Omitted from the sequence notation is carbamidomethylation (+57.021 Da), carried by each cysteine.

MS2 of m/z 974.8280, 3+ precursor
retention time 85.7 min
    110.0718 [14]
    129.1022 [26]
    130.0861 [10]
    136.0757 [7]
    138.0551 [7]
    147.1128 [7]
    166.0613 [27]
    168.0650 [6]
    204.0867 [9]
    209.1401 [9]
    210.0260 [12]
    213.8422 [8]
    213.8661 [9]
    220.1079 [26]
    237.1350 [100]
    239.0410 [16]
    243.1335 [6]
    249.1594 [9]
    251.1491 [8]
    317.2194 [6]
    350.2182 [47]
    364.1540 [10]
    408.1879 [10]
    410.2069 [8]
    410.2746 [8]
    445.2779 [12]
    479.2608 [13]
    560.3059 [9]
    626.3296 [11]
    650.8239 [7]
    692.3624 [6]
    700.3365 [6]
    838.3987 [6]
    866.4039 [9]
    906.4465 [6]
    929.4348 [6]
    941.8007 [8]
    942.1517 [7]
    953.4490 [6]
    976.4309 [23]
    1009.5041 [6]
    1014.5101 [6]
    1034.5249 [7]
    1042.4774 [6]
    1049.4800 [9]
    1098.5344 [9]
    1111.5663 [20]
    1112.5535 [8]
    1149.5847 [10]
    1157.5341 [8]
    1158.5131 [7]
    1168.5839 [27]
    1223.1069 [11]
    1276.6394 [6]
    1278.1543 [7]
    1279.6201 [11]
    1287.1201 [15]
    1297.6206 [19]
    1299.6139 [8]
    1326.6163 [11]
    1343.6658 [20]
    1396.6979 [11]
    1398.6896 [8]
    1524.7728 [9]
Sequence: VHIEFTEGEN(+0.98)KIKVEGPPEEVDQAVK
Confidence: 0.95
Alternative assignments: none
PTMs: deamidation on N10 | Bonds covered: 18 of 25 | Source protein: K Homology domain-containing protein (DPMN_129122, A0A9D4H8G3) | Residues whose order the peaks leave open: E7-E9, K11-I12, P18-V21, A24-V25
Interpreted peaks: 147.1128 y(1) | 317.2194 y(3) | 445.2779 y(4) | 560.3059 y(5) | 1014.5101 y(9) | 1111.5663 y(10) | 1168.5839 y(11) | 1297.6206 y(12) | 1396.6979 y(13) | 1524.7728 y(14) | 1098.5344 y(20)²⁺ | 1287.1201 y(23)²⁺ | 1343.6658 y(24)²⁺ | 941.8007 y(25)³⁺ | 237.1350 b(2) | 350.2182 b(3) | 479.2608 b(4) | 626.3296 b(5) | 1042.4774 b(9) | 1157.5341 b(10) | 1398.6896 b(12) | 906.4465 b(16)²⁺ | 129.1022 y(1)-H2O | 130.0861 y(1)-NH3 | 1279.6201 y(12)-H2O | 1278.1543 y(23)-H2O²⁺ | 838.3987 b(7)-H2O | 209.1401 a(2) | 243.1335 internal IE | 251.1491 internal HI | 110.0718 Imm-H

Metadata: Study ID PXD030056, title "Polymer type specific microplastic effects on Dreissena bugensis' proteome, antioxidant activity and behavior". Sample origin: Dreissena rostriformis bugensis. Recorded for this sample: material: digestive gland. Cleavage enzyme: trypsin. These spectra were measured on Q Exactive HF-X.